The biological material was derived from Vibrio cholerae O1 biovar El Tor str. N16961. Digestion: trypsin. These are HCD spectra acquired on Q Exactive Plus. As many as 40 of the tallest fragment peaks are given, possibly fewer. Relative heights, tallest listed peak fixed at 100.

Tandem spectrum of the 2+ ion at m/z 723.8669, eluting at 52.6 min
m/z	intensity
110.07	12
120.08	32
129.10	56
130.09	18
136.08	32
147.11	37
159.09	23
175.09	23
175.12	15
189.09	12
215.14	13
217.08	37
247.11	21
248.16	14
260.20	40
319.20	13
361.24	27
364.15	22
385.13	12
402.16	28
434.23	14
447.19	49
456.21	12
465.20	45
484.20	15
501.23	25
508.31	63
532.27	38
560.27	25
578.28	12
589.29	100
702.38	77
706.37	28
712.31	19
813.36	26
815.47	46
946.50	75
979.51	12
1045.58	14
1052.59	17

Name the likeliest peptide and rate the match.
TDANVMILGPSGSGK (confidence 0.99)

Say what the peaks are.
- y1-18, 129.10
- y1-17, 130.09
- y1, 147.11
- a2, 189.09
- b2, 217.08
- b4-17, 385.13
- b4, 402.16
- b5-17, 484.20
- b5, 501.23
- y6, 532.27
- y7, 589.29
- y8, 702.38
- y10, 946.50
- y11, 1045.58

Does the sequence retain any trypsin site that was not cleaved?
It has none.

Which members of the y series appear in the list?
y1, y6, y7, y8, y10 and y11.